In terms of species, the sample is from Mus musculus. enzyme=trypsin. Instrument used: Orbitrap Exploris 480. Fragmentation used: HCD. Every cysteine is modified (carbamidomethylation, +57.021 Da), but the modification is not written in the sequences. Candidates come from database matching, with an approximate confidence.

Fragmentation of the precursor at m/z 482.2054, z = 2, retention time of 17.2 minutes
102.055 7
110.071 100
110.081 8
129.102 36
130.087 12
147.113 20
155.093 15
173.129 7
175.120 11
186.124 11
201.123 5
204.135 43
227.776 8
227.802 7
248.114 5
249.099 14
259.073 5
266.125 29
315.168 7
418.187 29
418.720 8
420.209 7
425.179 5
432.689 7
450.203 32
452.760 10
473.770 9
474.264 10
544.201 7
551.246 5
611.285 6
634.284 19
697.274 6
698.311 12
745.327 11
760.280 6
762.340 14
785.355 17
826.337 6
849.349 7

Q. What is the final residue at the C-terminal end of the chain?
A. Lysine, K.

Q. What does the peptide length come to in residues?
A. Residues: 8.

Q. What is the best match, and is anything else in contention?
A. HQM[+15.9949]MSEGK (0.90) / HQMM[+15.9949]SEGK (0.10)

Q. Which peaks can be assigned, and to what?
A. {"110.071": "immonium H", "204.135": "y2", "129.102": "y1-18", "450.203": "precursor-64(2+)", "266.125": "b2", "147.113": "y1", "634.284": "y6-64", "762.340": "y7-64", "249.099": "b2-17", "130.087": "y1-17", "186.124": "y2-18", "315.168": "y3-18", "102.055": "immonium E", "420.209": "y4", "544.201": "b4", "826.337": "y7", "760.280": "b6", "551.246": "y5", "248.114": "b2-18"}

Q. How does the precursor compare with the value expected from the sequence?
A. The error is +1.3 ppm, given a calculated m/z of 482.2048.

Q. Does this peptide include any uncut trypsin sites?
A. No.